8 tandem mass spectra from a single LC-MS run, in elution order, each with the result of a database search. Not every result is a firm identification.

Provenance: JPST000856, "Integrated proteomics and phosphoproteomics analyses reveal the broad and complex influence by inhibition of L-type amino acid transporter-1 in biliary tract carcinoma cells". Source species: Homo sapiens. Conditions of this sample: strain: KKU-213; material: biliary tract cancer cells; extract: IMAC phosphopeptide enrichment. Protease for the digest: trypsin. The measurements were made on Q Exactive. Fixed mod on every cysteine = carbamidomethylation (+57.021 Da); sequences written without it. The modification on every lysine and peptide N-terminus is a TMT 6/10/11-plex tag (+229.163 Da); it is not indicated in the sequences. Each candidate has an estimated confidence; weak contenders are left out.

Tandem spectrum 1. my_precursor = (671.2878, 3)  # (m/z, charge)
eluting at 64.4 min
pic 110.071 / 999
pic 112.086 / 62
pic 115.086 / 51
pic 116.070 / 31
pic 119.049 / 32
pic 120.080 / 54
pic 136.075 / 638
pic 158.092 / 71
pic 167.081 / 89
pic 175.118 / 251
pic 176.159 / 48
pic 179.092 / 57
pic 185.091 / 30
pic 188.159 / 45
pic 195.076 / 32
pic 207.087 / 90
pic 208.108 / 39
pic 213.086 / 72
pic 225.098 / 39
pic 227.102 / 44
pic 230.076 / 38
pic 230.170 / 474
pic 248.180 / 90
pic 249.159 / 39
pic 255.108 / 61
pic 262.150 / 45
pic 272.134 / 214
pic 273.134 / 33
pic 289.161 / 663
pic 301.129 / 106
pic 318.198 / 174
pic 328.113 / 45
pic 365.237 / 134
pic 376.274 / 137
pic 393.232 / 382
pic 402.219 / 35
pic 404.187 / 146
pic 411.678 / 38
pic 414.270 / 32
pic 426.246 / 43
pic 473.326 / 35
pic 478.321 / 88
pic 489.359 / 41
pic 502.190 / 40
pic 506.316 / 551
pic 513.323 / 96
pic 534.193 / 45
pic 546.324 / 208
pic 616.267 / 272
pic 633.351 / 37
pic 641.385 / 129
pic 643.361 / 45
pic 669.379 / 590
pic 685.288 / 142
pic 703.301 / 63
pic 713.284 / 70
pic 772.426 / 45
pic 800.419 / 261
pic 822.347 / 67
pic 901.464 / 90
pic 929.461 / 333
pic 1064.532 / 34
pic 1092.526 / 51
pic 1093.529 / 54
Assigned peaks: y1 (175.118), y2 (289.161), y3 (404.187), y5 (616.267), b1 (393.232), b2 (506.316), b3 (669.379), b4 (800.419), b5 (929.461), b6 (1092.526), y1-NH3 (158.092), y2-NH3 (272.134), y4-NH3 (502.190), y6-H3PO4 (685.288), y7-H3PO4 (822.347), y7-H3PO4^2 (411.678), a1 (365.237), a2 (478.321), a3 (641.385), a4 (772.426), a5 (901.464), a6 (1064.532), int. PD-CO (185.091), int. PD (213.086), int. DN (230.076), int. YH-CO (273.134), int. YH (301.129), int. PDD (328.113), imm. H (110.071), imm. R-NH3 (112.086), imm. Y (136.075), intact tag (230.170), b6 isotope (1093.529)
Best hit: YLYMEYHS[Phospho]PDDNR
Chance of being right: 99%
Close rivals: none in contention
PTMs: phosphorylation on S8
Protein: TGF-beta-activated kinase 1 and MAP3K7-binding protein 3 (TAB3, Q8N5C8)
Residues: 53-65
Observed mass: 2010.842 Da

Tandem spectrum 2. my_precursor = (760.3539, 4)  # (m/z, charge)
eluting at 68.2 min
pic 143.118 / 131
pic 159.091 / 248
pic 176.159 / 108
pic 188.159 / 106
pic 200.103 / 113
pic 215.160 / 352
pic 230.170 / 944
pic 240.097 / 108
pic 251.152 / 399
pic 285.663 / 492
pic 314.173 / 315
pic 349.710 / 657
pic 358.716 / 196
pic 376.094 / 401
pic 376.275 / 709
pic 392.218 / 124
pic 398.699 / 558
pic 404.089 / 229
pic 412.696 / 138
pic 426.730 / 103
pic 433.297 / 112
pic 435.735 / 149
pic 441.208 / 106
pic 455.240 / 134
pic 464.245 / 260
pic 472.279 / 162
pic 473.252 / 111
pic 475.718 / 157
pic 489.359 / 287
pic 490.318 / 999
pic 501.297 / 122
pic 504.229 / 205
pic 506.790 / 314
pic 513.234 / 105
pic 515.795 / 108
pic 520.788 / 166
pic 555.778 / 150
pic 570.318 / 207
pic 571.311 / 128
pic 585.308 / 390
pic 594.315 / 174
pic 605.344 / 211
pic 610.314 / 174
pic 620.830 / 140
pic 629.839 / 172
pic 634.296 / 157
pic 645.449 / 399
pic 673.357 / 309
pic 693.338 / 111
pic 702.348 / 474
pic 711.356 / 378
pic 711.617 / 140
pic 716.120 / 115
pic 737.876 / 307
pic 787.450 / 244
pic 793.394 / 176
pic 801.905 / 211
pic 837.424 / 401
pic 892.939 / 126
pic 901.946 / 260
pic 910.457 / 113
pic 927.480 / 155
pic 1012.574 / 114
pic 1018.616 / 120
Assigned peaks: y1 (376.275), y2 (433.297), y3 (490.318), y4 (605.344), b2 (501.297), b2^2 (251.152), b5^2 (412.696), b6^2 (441.208), b8^2 (513.234), b10^2 (634.296), y6-H3PO4 (787.450), y7-H3PO4^2 (472.279), y9-H3PO4^2 (629.839), y10-H3PO4^2 (673.357), y11-H3PO4^2 (737.876), y12-H3PO4^2 (801.905), y13-H3PO4^2 (837.424), y14-H3PO4^2 (901.946), b3-H3PO4 (570.318), b3-H3PO4^2 (285.663), b4-H3PO4^2 (314.173), b6-H3PO4^2 (392.218), b7-H3PO4^2 (435.735), b7-H2O^2 (475.718), b8-H3PO4 (927.480), b8-H3PO4^2 (464.245), b8-H2O^2 (504.229), b9-H3PO4^2 (520.788), b10-H3PO4^2 (585.308), b11-H3PO4^2 (620.830), int. AQ (200.103), imm. W (159.091), intact tag (230.170)
Best hit: RDS[Phospho]GVGSGLEAQESWERLS[Phospho]DGGK
Chance of being right: 98%
Close rivals: none in contention
PTMs: phosphorylation on S3 and phosphorylation on S19
Protein: Sterol regulatory element-binding protein cleavage-activating protein (SCAP, Q12770)
Residues: 820-842
Observed mass: 3037.386 Da

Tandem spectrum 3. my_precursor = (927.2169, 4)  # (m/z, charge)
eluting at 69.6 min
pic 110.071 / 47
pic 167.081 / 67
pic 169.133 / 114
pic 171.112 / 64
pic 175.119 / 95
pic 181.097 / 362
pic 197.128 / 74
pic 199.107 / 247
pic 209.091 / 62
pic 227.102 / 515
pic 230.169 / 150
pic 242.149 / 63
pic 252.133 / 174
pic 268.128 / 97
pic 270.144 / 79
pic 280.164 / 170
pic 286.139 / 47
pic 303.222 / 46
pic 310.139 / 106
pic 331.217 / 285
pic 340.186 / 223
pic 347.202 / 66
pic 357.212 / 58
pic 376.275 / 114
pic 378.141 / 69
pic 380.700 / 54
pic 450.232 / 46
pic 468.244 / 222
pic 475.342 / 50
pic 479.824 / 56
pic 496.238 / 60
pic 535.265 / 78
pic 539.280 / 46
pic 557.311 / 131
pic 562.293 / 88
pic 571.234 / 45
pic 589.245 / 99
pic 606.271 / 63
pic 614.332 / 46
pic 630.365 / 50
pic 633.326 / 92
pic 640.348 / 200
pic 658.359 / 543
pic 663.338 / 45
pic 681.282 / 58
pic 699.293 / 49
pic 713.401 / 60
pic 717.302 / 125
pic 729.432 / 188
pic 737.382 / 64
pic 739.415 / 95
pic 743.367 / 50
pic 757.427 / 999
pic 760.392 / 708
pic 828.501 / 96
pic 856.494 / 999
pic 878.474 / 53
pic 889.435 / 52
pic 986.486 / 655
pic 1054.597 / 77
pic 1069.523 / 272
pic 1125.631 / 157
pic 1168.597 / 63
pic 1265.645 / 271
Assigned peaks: y1 (175.119), y3 (347.202), y5 (562.293), y6 (663.338), y7 (760.392), y7^2 (380.700), y8 (889.435), b1 (331.217), b3 (557.311), b4 (658.359), b5 (757.427), b6 (856.494), b8 (1054.597), b9 (1125.631), y7-NH3 (743.367), b4-H2O (640.348), b5-H2O (739.415), a1 (303.222), a4 (630.365), a5 (729.432), a6 (828.501), int. VP-CO (169.133), int. PT-CO (171.112), int. PT-H2O (181.097), int. VP (197.128), int. PT (199.107), int. PE-H2O (209.091), int. PE (227.102), int. LQ (242.149), int. PTA-H2O (252.133), int. PTS-H2O (268.128), int. PTA (270.144), int. PTS (286.139), int. ELQP (468.244), intact tag (230.169)
Best hit: TPETVVPTALELQPS[Phospho]TSTDRPVTSEPTSQATR
Chance of being right: 20%
Close rivals: TPETVVPTALELQPSTS[Phospho]TDRPVTSEPTSQATR, 15%; TPETVVPTALELQPSTSTDRPVTS[Phospho]EPTSQATR, 15%; TPETVVPTALELQPST[Phospho]STDRPVTSEPTSQATR, 15%; something else, 35%
These differ only in where the modification sits.
Observed mass: 3704.838 Da

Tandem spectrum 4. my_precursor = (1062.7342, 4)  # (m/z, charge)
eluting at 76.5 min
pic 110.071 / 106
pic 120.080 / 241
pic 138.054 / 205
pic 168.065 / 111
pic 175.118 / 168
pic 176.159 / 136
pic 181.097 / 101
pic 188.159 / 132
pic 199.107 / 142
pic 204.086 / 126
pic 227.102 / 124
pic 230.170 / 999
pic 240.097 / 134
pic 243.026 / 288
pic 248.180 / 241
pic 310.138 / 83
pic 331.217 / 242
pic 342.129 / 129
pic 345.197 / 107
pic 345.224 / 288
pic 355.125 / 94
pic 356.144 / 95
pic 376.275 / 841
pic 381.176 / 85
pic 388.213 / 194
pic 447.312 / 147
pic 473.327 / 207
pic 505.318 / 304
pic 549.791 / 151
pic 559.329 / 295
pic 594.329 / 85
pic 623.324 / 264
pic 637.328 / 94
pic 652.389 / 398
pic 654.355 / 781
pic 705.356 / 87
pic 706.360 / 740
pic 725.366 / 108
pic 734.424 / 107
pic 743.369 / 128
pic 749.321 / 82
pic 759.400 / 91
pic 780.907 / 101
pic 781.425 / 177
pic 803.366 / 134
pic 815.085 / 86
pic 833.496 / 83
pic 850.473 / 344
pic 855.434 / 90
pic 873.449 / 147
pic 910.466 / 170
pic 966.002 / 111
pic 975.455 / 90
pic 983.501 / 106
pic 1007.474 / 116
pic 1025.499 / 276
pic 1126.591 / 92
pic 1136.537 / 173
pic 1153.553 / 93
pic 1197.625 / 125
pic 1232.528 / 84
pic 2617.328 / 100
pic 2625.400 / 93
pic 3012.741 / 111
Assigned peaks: y1 (376.275), y2 (505.318), y3 (652.389), y4 (781.425), y5 (910.466), y6 (1025.499), y7 (1153.553), b1 (331.217), b3 (559.329), b6 (873.449), y6-H2O (1007.474), y7-NH3 (1136.537), b6-H2O (855.434), b8-H3PO4^2 (549.791), int. PEE (356.144), imm. F (120.080), intact tag (230.170)
Best hit: TLDAQDRS[Phospho]FGTRPLSSGFS[Phospho]PEEAQQQDEEFEK
Chance of being right: 45%
Close rivals: TLDAQDRS[Phospho]FGTRPLSS[Phospho]GFSPEEAQQQDEEFEK, 15%; TLDAQDRS[Phospho]FGTRPLS[Phospho]SGFSPEEAQQQDEEFEK, 15%; TLDAQDRS[Phospho]FGT[Phospho]RPLSSGFSPEEAQQQDEEFEK, 10%
These differ only in where the modification sits.
Protein: 182 kDa tankyrase-1-binding protein (TNKS1BP1, Q9C0C2)
Residues: 969-1000
Observed mass: 4246.908 Da

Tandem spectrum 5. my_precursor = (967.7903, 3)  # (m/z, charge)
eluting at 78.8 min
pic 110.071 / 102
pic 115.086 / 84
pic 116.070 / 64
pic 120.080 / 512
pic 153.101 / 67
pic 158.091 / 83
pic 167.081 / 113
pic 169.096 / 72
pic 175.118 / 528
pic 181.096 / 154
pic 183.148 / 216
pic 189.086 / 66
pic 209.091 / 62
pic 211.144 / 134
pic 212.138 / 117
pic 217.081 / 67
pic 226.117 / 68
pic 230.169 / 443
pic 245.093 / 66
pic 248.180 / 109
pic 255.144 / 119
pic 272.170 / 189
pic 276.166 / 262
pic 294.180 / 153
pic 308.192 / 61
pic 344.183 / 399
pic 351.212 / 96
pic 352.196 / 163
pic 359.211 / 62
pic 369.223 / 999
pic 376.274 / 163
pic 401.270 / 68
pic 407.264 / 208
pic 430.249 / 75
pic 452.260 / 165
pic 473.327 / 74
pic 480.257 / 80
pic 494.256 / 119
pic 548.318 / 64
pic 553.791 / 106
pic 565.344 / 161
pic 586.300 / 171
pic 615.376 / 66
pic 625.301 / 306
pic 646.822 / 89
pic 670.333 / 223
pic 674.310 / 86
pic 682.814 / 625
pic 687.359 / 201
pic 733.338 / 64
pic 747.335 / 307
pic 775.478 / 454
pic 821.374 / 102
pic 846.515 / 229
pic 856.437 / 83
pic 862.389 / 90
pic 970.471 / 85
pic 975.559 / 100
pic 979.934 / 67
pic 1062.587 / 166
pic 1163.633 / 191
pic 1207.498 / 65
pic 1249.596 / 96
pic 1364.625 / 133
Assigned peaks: y1 (175.118), y2 (272.170), y3 (369.223), b4 (687.359), b4^2 (344.183), b7^2 (494.256), b9 (1249.596), b9^2 (625.301), b10 (1364.625), b10^2 (682.814), b11^2 (747.335), y1-NH3 (158.091), y2-NH3 (255.144), y3-H2O (351.212), y3-NH3 (352.196), y4-H3PO4 (452.260), y5-H3PO4 (565.344), y7-H3PO4 (775.478), y8-H3PO4 (846.515), y9-H3PO4 (975.559), y10-H3PO4 (1062.587), y11-H3PO4 (1163.633), b4-NH3 (670.333), b6-NH3 (856.437), b7-NH3 (970.471), b13-H2O^2 (862.389), int. AP (169.096), int. PI-CO (183.148), int. TS (189.086), int. PI (211.144), int. SE (217.081), imm. F (120.080), intact tag (230.169)
Best hit: GREDVSNFDDEFTSEAPILT[Phospho]PPR
Chance of being right: 99%
Close rivals: none in contention
PTMs: phosphorylation on T20
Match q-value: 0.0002
Protein: Serine/threonine-protein kinase N2 (PKN2, Q16513)
Residues: 939-961
Observed mass: 2900.349 Da

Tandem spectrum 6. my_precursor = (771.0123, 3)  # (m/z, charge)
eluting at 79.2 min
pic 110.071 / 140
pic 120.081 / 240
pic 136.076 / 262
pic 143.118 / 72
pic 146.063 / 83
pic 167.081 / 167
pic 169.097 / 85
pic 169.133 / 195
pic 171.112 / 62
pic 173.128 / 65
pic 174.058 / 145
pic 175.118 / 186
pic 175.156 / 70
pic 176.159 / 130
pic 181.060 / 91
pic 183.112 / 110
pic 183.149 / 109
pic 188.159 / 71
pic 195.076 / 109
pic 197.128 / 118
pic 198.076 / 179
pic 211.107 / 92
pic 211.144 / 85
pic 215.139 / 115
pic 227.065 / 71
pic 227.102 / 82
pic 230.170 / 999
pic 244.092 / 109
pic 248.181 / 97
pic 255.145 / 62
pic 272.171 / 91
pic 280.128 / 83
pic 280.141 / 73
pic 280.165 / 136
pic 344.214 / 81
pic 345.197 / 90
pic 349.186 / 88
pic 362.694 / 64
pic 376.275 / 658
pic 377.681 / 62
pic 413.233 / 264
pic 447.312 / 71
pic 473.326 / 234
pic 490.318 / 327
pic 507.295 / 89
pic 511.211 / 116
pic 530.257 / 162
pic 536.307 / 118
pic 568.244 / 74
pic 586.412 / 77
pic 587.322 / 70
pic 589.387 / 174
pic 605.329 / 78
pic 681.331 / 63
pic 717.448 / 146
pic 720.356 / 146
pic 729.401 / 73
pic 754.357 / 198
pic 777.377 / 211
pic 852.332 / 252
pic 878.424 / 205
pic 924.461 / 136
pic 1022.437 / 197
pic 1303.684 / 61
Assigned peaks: y1 (376.275), y2 (536.307), b1 (344.214), b2 (511.211), b5 (852.332), b7 (1022.437), y3-H3PO4 (605.329), y4-H3PO4 (720.356), y5-H3PO4 (777.377), y6-H3PO4 (878.424), b2-H3PO4 (413.233), b5-H3PO4 (754.357), b7-H3PO4 (924.461), intact tag (230.170)
Best hit: NS[Phospho]PEDLGLSLTGDS[Phospho]CK
Chance of being right: 98%
Close rivals: none in contention
PTMs: phosphorylation on S2 and phosphorylation on S14
Protein: TP53-binding protein 1 (TP53BP1, Q12888)
Residues: 499-514
Observed mass: 2310.015 Da

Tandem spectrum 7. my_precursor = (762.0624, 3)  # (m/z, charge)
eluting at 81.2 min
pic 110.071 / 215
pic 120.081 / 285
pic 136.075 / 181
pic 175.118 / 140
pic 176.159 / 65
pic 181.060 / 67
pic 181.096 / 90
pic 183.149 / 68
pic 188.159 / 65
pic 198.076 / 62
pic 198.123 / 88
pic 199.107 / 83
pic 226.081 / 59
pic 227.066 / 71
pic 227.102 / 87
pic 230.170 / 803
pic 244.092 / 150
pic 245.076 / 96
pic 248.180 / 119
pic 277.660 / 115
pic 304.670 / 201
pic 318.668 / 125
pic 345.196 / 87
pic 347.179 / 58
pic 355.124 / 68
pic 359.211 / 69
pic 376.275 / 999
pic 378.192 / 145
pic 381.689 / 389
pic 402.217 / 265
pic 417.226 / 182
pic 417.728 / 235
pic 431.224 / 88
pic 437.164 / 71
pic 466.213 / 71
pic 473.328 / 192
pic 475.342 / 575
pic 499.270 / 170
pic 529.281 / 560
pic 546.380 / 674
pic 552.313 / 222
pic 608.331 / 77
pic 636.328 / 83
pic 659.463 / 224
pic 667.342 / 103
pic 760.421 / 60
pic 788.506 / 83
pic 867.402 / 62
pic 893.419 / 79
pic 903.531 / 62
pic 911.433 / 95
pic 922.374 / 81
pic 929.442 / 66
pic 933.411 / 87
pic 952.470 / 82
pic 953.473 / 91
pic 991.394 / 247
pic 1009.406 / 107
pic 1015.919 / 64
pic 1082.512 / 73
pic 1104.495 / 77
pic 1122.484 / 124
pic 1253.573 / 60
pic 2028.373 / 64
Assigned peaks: y1 (376.275), y2 (475.342), y3 (546.380), y4 (659.463), y5 (788.506), y6 (903.531), b1 (359.211), b9 (1253.573), b3-H3PO4 (529.281), b6-H2O (922.374), b7-H3PO4 (929.442), b7-H2O (1009.406), b8-H2O (1122.484), intact tag (230.170)
Best hit: ETS[Phospho]PESSLIQDEIAVK
Chance of being right: 80%
Close rivals: ET[Phospho]SPESSLIQDEIAVK, 20%
These differ only in where the modification sits.
Protein: Microtubule-associated protein 2 (MAP2, P11137)
Residues: 1153-1168
Observed mass: 2283.165 Da

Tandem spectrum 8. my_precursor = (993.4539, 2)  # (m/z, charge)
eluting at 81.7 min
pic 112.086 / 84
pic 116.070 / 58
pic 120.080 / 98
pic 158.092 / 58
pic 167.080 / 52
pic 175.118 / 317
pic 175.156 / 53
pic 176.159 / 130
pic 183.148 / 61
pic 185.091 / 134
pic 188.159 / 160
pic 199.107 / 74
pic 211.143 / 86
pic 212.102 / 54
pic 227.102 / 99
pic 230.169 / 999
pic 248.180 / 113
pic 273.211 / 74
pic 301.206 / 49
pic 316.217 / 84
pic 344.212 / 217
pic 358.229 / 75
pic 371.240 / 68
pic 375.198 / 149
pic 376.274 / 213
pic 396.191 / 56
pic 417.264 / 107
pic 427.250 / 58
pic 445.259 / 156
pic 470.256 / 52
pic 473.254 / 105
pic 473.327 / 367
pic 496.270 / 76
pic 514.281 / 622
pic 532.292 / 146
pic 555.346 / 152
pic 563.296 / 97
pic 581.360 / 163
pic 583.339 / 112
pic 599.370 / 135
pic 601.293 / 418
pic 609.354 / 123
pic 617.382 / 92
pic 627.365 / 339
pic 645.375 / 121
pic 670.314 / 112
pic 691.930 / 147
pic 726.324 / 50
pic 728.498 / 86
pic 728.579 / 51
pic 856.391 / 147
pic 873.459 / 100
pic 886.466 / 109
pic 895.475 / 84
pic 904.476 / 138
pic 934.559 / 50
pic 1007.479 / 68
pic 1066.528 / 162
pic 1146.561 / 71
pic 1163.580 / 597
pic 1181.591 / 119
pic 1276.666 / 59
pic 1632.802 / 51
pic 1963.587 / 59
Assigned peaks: y1 (175.118), y3 (375.198), y5 (601.293), b1 (344.212), b2 (445.259), y1-NH3 (158.092), y6-H3PO4 (670.314), y7-H3PO4 (856.391), y9-H3PO4 (1066.528), y10-H3PO4 (1163.580), y11-H3PO4 (1276.666), b2-H2O (427.250), b3-H3PO4 (514.281), b4-H3PO4 (627.365), b7-H3PO4 (934.559), a1 (316.217), a2 (417.264), imm. R-NH3 (112.086), intact tag (230.169)
Best hit: NTS[Phospho]LPPLWS[Phospho]PEAER
Chance of being right: 99%
Close rivals: none in contention
PTMs: phosphorylation on S3 and phosphorylation on S9
Protein: Nuclear pore complex protein Nup153 (NUP153, P49790)
Residues: 201-214
Observed mass: 1984.893 Da